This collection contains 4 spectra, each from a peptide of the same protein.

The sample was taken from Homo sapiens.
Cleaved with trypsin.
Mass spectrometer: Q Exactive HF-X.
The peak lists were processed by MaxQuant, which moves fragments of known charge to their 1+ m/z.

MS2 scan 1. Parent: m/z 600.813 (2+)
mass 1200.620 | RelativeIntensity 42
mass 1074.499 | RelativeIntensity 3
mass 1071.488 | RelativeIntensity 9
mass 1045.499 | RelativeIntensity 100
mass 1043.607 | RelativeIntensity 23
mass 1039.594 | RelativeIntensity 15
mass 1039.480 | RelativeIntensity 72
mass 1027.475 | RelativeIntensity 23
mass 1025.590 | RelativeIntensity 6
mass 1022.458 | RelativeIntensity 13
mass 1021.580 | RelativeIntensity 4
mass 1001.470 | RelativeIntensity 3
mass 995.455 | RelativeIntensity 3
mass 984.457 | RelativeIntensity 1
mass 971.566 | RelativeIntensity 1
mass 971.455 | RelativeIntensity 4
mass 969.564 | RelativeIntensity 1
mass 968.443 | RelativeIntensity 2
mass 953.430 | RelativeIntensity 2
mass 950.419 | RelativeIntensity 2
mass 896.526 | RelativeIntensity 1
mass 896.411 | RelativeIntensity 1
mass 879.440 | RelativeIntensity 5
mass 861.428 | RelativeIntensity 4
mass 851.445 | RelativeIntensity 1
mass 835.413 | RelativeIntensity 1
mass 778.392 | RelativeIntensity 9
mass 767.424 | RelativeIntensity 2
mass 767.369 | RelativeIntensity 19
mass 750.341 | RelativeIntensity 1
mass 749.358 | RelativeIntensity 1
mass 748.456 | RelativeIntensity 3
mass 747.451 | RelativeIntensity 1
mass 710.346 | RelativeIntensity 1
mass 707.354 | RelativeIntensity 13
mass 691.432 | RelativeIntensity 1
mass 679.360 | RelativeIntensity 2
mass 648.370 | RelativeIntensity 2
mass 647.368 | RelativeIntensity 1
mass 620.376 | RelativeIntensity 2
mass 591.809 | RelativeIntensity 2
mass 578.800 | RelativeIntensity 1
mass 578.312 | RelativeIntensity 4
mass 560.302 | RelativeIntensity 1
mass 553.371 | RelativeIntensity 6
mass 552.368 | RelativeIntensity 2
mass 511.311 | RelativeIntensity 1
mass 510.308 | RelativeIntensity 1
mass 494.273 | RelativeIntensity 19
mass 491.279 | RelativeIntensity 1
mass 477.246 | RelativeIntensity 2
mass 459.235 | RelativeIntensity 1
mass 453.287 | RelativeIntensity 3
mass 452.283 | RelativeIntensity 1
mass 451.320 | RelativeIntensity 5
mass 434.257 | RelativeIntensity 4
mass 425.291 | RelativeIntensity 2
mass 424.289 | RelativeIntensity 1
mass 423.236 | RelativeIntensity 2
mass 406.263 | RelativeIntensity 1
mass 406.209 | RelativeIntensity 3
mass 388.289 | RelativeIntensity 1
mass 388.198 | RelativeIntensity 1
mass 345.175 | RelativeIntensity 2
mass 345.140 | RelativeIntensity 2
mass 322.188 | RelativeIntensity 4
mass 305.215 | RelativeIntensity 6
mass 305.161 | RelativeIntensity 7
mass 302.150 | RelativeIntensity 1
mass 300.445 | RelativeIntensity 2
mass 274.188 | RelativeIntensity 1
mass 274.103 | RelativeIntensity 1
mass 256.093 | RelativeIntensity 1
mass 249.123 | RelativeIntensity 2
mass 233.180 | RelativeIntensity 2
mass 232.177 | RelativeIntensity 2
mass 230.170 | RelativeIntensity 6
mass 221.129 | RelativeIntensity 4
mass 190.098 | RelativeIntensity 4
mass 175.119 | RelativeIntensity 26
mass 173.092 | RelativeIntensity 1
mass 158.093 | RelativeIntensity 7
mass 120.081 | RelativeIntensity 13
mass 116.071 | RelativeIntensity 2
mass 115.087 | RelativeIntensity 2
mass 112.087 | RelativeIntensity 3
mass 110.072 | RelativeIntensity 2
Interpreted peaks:
112.09 → immonium R-NH3
120.08 → immonium F
158.09 → y1-NH3
175.12 → y1
256.09 → internal-GSE-H2O
274.10 → internal-GSE
305.16 → y2-NH3
305.22 → cleaved tag
322.19 → y2
345.14 → internal-GSEA
406.21 → y3-NH3
406.26 → a1
423.24 → y3
434.26 → b1
477.25 → y4-NH3
491.28 → b2
494.27 → y4
560.30 → b3-H2O
578.31 → b3
591.81 → prec-H2O++
679.36 → a4
707.35 → b4
710.35 → y6
749.36 → y7-H2O
750.34 → y7-NH3
767.37 → y7
778.39 → b5
851.45 → a6
861.43 → b6-H2O
879.44 → b6
1200.62 → prec
Proposed peptides:
- [+304.2071]-EGSEATFR, probability 99%

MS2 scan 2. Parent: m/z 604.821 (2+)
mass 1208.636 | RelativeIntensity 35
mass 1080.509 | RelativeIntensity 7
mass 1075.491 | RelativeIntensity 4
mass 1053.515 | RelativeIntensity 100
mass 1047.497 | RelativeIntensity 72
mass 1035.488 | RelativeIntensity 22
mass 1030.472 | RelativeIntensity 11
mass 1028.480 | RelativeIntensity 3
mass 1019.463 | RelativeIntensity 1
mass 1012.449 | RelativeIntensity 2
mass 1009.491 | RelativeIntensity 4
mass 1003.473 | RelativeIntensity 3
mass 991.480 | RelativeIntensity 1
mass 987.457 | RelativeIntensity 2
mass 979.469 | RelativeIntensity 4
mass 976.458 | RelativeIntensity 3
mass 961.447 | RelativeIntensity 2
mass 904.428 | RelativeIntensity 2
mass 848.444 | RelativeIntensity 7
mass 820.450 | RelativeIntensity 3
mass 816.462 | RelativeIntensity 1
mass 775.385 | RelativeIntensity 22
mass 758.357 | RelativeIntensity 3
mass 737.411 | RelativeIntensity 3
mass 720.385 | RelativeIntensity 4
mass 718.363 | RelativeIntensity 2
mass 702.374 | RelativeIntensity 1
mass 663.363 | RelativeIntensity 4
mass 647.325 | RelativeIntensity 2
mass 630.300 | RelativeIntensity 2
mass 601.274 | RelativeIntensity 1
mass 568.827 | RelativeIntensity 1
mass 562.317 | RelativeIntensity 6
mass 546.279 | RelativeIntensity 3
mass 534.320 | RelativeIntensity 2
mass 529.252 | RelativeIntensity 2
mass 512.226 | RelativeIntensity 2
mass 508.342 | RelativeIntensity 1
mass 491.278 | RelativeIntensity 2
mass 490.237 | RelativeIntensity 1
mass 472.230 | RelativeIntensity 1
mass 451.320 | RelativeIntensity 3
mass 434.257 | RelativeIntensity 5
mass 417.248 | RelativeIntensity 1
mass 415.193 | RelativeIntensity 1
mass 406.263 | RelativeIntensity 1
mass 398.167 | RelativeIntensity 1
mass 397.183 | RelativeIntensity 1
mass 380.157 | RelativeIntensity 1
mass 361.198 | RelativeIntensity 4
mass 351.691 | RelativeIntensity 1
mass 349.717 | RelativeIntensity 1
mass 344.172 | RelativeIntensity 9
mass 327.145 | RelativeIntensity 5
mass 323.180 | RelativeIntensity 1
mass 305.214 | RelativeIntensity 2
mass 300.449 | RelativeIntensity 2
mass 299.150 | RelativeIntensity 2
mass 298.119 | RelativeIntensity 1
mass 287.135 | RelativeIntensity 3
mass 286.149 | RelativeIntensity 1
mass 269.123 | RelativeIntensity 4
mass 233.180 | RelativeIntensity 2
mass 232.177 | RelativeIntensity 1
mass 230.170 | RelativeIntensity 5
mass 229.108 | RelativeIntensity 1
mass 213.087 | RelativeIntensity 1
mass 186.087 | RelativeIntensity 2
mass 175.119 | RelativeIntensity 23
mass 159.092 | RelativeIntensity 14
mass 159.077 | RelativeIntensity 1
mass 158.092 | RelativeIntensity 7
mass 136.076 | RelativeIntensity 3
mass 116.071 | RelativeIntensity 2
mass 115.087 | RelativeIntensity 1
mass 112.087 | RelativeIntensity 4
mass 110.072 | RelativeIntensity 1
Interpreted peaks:
112.09 → immonium R-NH3
158.09 → y1-NH3
159.09 → immonium W
175.12 → y1
269.12 → internal-TGQ-H2O
287.14 → internal-TGQ
305.21 → cleaved tag
344.17 → y2-NH3
361.20 → y2
406.26 → a1
434.26 → b1
472.23 → y3-NH3
491.28 → b2
529.25 → y4-NH3
534.32 → a3
546.28 → y4
562.32 → b3
630.30 → y5-NH3
647.33 → y5
663.36 → b4
702.37 → b5-H2O
718.36 → y6
720.39 → b5
758.36 → y7-NH3
775.39 → y7
820.45 → a6
848.44 → b6
1208.64 → prec
Proposed peptides:
- [+304.2071]-EGATGQWR, probability 99%

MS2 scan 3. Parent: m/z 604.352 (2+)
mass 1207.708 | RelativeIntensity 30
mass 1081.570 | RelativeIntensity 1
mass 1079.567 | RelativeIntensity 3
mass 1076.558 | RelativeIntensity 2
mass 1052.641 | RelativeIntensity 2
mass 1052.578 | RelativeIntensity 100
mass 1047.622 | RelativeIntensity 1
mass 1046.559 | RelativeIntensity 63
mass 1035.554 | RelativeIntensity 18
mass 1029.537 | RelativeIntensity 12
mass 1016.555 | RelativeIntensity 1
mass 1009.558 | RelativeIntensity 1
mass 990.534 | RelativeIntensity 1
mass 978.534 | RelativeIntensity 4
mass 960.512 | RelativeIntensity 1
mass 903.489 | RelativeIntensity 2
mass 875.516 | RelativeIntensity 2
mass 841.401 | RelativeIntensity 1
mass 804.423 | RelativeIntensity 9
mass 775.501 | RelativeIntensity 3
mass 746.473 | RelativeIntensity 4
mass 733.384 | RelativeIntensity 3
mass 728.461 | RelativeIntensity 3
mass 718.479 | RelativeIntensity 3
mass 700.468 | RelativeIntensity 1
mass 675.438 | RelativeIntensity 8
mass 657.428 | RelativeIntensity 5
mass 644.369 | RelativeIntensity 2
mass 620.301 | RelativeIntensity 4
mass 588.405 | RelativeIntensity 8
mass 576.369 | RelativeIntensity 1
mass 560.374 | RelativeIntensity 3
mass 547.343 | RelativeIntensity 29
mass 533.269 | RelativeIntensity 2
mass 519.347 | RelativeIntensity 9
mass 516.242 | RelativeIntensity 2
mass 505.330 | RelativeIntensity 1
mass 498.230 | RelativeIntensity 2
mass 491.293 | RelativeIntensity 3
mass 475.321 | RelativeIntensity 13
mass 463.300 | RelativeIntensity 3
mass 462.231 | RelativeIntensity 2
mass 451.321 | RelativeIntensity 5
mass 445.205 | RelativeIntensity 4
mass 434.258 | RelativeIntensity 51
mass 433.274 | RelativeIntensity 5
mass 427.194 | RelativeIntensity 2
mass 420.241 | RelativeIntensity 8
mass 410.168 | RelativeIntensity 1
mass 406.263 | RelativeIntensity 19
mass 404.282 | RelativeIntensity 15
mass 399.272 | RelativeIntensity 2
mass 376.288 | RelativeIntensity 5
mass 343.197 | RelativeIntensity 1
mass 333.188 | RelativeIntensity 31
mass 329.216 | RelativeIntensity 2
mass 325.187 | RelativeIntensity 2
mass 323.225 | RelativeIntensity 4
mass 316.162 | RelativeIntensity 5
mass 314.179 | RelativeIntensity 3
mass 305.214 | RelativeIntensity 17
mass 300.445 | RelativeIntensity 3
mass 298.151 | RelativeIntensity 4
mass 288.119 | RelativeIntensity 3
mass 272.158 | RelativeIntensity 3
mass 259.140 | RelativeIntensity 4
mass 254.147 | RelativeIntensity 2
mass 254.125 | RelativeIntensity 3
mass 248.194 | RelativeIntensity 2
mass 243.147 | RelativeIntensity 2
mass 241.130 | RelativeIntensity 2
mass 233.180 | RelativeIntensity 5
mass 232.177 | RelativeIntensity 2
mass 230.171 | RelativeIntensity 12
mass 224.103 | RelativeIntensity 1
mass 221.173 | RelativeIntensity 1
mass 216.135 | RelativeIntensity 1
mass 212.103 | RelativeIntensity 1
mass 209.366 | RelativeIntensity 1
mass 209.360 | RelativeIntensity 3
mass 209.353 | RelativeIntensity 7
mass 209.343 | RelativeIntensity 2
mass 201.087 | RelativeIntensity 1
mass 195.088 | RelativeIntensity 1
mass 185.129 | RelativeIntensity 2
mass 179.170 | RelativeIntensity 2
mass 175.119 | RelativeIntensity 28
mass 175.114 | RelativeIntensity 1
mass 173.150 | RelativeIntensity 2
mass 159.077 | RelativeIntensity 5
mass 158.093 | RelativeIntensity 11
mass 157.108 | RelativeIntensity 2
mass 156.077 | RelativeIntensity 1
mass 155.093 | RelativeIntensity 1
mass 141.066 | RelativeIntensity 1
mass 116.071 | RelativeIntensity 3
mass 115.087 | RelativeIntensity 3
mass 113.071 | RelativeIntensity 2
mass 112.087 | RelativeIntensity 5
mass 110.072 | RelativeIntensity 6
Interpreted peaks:
112.09 → immonium R-NH3
157.11 → y1-H2O
158.09 → y1-NH3
175.12 → y1
259.14 → y2-NH3
288.12 → internal-SAE
305.21 → cleaved tag
316.16 → y3-NH3
333.19 → y3
343.20 → internal-AISA
376.29 → a1
404.28 → b1
445.21 → y4-NH3
462.23 → y4
475.32 → b2
516.24 → y5-NH3
533.27 → y5
588.41 → b3
620.30 → y6
657.43 → b4-H2O
675.44 → b4
718.48 → a5
728.46 → b5-H2O
733.38 → y7
746.47 → b5
804.42 → y8
875.52 → b6
Proposed peptides:
- [+304.2071]-VAISAEGTR, probability 99%

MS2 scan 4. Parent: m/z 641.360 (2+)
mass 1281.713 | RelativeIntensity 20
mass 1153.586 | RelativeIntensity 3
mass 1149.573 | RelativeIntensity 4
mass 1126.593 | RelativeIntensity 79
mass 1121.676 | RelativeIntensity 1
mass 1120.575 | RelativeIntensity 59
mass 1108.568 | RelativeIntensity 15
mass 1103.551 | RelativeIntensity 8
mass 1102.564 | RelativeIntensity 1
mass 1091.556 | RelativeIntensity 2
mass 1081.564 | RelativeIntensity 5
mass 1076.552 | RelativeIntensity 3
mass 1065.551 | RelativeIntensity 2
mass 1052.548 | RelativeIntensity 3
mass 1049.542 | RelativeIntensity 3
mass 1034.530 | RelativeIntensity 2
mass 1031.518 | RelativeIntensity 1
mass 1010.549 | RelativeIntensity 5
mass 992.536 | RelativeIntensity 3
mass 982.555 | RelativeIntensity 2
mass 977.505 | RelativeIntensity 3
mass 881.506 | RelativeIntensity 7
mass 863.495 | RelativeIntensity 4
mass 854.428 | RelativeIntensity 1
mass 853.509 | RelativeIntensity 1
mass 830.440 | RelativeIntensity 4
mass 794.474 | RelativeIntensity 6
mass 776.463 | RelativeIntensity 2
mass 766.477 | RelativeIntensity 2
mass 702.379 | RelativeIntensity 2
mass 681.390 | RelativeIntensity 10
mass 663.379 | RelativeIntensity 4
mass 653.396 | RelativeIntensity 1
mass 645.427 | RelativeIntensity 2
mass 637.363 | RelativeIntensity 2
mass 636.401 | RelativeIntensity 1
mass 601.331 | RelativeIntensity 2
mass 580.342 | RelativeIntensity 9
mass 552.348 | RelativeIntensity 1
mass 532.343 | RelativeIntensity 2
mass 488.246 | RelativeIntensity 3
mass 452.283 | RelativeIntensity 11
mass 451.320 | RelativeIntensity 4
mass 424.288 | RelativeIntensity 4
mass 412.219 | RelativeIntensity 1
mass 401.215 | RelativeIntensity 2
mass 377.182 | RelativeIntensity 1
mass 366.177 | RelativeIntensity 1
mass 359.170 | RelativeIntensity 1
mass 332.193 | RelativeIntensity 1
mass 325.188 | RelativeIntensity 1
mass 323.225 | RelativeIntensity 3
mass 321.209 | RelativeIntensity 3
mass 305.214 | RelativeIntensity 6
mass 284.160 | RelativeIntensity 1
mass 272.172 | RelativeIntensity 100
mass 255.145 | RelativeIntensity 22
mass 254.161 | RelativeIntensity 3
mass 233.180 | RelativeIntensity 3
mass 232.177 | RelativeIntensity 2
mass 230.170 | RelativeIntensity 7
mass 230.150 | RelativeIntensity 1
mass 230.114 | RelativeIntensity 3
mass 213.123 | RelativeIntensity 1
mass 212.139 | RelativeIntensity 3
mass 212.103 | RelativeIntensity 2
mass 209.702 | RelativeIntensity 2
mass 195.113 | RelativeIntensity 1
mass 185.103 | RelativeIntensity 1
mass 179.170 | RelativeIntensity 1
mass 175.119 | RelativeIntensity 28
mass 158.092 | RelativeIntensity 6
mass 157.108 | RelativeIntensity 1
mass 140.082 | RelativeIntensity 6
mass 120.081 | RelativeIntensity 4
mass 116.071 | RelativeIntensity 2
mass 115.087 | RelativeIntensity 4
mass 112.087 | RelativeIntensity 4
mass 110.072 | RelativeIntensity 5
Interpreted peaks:
112.09 → immonium R-NH3
120.08 → immonium F
157.11 → y1-H2O
158.09 → y1-NH3
175.12 → y1
212.10 → internal-QT-H2O
230.11 → internal-QT
254.16 → y2-H2O
255.15 → y2-NH3
272.17 → y2
305.21 → cleaved tag
401.22 → y3
424.29 → a1
452.28 → b1
488.25 → y4
552.35 → a2
580.34 → b2
601.33 → y5
653.40 → a3
663.38 → b3-H2O
681.39 → b3
702.38 → y6
766.48 → a4
776.46 → b4-H2O
794.47 → b4
830.44 → y7
853.51 → a5
863.50 → b5-H2O
881.51 → b5
982.56 → a6
992.54 → b6-H2O
1010.55 → b6
1281.71 → prec
Proposed peptides:
- [+304.2071]-FQTLSEPR, probability 99%

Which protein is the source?
Obscurin (OBSCN, Q5VST9).